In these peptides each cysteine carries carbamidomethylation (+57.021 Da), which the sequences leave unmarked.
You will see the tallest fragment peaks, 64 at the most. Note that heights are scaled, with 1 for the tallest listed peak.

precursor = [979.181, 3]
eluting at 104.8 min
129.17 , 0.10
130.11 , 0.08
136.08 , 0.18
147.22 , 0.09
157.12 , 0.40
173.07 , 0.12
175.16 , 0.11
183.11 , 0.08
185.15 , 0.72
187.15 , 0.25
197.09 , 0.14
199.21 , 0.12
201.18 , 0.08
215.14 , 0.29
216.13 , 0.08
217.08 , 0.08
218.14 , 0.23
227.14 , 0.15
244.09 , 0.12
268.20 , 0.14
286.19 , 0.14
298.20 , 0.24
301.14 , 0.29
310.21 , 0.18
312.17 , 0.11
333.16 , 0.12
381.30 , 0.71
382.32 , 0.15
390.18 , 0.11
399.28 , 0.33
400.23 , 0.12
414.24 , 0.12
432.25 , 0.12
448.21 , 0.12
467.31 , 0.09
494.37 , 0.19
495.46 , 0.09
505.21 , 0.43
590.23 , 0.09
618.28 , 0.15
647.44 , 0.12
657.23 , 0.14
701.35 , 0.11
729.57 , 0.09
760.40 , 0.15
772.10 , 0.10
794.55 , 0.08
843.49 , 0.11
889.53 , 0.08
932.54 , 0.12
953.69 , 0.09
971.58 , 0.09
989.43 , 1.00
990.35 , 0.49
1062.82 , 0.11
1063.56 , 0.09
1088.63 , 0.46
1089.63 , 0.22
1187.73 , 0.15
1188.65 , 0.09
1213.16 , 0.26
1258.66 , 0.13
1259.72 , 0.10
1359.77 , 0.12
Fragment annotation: y1 at 147.22, y2 at 218.14, y3 at 333.16, y4 at 432.25, y6 at 647.44, y7 at 760.40, y9 at 932.54, y11 at 1088.63, y12 at 1187.73, y13 at 1258.66, y14 at 1359.77, y20²⁺ at 1062.82, b2 at 185.15, b3 at 298.20, b4 at 399.28, y1-H2O at 129.17, y2-NH3 at 201.18, y4-H2O at 414.24, b4-H2O at 381.30, b5-H2O at 494.37, a2 at 157.12, y10 or y19²⁺ at 989.43, Imm-Y at 136.08, b4-H2O 13C at 382.32, b4 13C at 400.23, y11 13C at 1089.63, y13 13C at 1259.72
Rank 1: ALLTIGDQFPEYDLTAVVGGDLSKVDAK
Assignment confidence: very high
Alternatives: n/a
PTMs: none
Elemental formula: C132H211N31O44
Calculated mass: 2934.5226 Da
Explained intensity: 55%
Protein match: Alkyl hydroperoxide reductase C (MSMEG_4891, A0R1V9)
Location: 2-29
Species: Mycolicibacterium smegmatis

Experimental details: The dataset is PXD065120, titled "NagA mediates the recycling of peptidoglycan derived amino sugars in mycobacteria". Taxonomy: Mycolicibacterium smegmatis. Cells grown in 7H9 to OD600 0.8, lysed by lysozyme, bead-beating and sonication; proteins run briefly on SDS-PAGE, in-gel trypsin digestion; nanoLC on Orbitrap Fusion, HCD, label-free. Experimental condition: material: whole cells; medium: Middlebrook 7H9; time: mid-exponential phase (OD600 0.8); genotype: nagA deletion mutant. Protein cleavage by trypsin. Instrument: Orbitrap Fusion. Fragments were measured at unit resolution, so match them within 0.5 m/z.